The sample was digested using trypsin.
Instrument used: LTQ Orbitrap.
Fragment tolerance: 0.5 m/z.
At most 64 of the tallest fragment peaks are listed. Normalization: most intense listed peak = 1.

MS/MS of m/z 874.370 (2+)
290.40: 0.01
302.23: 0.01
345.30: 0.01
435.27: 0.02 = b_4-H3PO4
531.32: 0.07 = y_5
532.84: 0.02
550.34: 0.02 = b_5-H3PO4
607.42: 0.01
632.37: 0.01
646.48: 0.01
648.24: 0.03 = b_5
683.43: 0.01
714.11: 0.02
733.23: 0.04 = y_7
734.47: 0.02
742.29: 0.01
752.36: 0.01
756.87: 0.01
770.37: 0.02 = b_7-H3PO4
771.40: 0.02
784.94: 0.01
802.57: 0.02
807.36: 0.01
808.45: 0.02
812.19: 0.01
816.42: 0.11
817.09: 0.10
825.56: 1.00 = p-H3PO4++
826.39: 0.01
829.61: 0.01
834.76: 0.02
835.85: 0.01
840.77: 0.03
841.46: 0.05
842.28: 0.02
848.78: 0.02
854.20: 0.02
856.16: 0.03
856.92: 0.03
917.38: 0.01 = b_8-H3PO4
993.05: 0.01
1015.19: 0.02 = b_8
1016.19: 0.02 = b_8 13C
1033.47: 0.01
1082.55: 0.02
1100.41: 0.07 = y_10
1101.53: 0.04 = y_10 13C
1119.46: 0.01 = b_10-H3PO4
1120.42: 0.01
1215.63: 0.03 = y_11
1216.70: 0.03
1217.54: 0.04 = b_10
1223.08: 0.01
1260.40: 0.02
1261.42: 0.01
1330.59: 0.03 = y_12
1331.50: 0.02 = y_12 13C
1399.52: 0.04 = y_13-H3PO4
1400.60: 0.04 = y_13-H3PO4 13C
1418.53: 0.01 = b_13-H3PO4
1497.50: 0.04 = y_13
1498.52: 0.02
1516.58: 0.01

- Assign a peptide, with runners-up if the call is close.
  * HLS[Phospho]DDGYFSDSVLGR, 99%

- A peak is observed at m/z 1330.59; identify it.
  m/z 1330.59 = y_12; the last 12 residues (DDGYFSDSVLGR), charge 1+.

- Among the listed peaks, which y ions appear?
  y5, y7, y10, y11, y12 and y13.

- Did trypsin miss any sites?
  Zero.

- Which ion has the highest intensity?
  Assignment for m/z 825.56: p-H3PO4++, i.e. the whole peptide after loss of phosphoric acid.